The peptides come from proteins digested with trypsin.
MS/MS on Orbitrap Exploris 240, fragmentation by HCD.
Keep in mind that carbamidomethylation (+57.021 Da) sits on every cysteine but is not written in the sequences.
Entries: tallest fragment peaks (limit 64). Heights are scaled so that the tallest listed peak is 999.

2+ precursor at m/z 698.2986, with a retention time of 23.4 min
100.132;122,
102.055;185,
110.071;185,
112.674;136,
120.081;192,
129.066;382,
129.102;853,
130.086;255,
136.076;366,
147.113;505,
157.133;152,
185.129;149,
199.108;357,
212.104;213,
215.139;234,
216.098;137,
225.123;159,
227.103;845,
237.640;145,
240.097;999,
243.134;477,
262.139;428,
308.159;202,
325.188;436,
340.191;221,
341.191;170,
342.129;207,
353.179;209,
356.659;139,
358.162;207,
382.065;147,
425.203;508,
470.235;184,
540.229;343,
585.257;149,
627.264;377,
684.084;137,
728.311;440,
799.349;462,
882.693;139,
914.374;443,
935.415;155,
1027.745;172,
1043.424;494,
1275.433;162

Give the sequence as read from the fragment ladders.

The 2+ precursor ion, m/z 698.2986, has neutral mass 1394.583 Da.

With water plus a proton (19.018) as the starting point, the y ladder from the C-terminus reads:
y1 147.113: +128.095 = K
y2 262.139: +115.026 = D
y3 425.203: +163.064 = Y
y4 540.229: +115.026 = D
y5 627.264: +87.035 = S
y6 728.311: +101.047 = T
y7 799.349: +71.038 = A
y8 914.374: +115.025 = D
y9 1043.424: +129.050 = E
The last y ion falls 352.17 short of MH+, which corresponds to a gap that this step does not resolve

The b series goes from the N-terminus, and its starting value is a proton (1.007):
b(n) 240.097: +239.090 = a gap that this step does not resolve
b(n) 353.179: +113.082 = L/I

Result: {239.090}LEDATSDYDK, incomplete where a mass is shown. I and L are not distinguished.

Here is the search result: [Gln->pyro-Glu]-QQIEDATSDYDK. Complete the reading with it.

[Gln->pyro-Glu]-QQ accounts for the 239.090 gap (calc. 239.091).
Whole peptide: calculated 1394.584 Da, measured 1394.583.

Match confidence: 99%
Peak labels:
147.113	y1
262.139	y2
425.203	y3
540.229	y4
627.264	y5
728.311	y6
799.349	y7
914.374	y8
1043.424	y9
240.097	b2
353.179	b3
129.102	y1-H2O
130.086	y1-NH3
212.104	a2
325.188	a3
215.139	internal IE-CO
225.123	internal IE-H2O
243.134	internal IE
358.162	internal IED
102.055	immonium E
136.076	immonium Y